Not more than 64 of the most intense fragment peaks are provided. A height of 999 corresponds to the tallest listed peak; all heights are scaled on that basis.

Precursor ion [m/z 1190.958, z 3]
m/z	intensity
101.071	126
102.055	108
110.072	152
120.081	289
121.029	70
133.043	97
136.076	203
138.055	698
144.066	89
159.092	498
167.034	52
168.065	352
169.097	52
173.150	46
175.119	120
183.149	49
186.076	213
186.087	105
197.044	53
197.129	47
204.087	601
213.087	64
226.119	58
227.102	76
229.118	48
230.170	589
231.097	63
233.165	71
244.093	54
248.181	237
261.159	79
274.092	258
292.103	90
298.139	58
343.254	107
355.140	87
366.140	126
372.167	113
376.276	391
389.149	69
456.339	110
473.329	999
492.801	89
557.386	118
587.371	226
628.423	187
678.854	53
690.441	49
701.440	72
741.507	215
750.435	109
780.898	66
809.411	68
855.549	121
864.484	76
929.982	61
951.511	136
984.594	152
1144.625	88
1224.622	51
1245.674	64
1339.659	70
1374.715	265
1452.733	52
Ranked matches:
- [TMT6plex]-LLTALNEC[Carbamidomethyl]TEWGQIFILDC[Carbamidomethyl]LSNYNPK[TMT6plex] - firm, 99%
Chemical formula: C155[13C]8H254N36[15N]2O47S2; Calculated monoisotopic mass: 3569.8304 Da; Cleavages seen: 19 of 25; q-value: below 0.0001; Source protein: AP-2 complex subunit beta (Ap2b1, Q9DBG3); Neutral mass: 3569.852 Da; Residues whose order the peaks leave open: W11-I16, C19-L20
What each peak is: 101.071 Imm-Q, 102.055 Imm-E, 120.081 Imm-F, 133.043 Imm-C(cam), 136.076 Imm-Y, 159.092 Imm-W, 186.087 int GQ, 213.087 int TE-H2O, 229.118 int LD, 230.170 cleaved tag, 231.097 int TE, 233.165 int IF-CO, 244.093 int NE, 261.159 int IF, 343.254 b1, 372.167 int WGQ, 376.276 y1, 389.149 int LDC[Carbamidomethyl], 456.339 b2, 473.329 y2, 557.386 b3, 587.371 y3, 628.423 b4, 741.507 b5, 750.435 y4, 855.549 b6, 864.484 y5, 951.511 y6, 984.594 b7, 1144.625 b8, 1224.622 y8, 1245.674 b9, 1339.659 y9, 1374.715 b10, 1452.733 y10

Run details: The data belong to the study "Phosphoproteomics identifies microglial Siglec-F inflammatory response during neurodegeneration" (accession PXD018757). Organism(s): Mus musculus. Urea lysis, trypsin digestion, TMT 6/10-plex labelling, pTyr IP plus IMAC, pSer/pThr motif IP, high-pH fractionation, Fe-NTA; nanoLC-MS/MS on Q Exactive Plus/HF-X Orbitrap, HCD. The sample: method: TMT labelled, phosphopeptide enrichment, LC-MS/MS. The proteins were cleaved with trypsin. Fragment ions were generated by HCD.